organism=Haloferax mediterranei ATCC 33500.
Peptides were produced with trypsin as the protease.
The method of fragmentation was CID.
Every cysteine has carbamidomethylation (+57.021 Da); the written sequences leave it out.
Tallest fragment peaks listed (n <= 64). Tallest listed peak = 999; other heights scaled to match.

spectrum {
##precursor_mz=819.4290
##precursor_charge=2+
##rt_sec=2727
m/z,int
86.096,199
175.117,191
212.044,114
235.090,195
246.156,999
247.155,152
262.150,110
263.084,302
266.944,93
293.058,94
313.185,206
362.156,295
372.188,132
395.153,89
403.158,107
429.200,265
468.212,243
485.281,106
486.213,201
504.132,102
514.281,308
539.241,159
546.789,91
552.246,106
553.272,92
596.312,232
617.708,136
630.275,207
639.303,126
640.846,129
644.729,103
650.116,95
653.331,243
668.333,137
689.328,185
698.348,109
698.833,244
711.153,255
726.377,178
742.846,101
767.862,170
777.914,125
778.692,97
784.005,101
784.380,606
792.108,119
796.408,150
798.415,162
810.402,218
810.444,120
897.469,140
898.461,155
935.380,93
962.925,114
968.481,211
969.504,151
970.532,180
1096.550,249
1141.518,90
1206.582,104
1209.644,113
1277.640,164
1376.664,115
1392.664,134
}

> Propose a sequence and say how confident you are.
LEDALGAATAGHVADAR
Match probability: 0.90

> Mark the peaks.
175.117 -> y1+, 246.156 -> y2+, 796.408 -> y8+, 897.469 -> y9+, 968.481 -> y10+, 1096.550 -> y12+, 1209.644 -> y13+, 640.846 -> y14++, 698.348 -> y15++, 429.200 -> b4+, 1277.640 -> b14+, 1392.664 -> b15+, 596.312 -> y13-H2O++, 810.402 -> parent-H2O++, 313.185 -> int(ALGA), 86.096 -> Imm-L/I

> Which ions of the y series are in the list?
y1, y2, y8, y9, y10, y12, y13, y14 and y15.

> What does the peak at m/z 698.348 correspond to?
m/z 698.348 corresponds to y15++, i.e. the last 15 residues (DALGAATAGHVADAR), charge 2+.

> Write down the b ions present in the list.
b4, b14 and b15.

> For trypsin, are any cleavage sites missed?
No.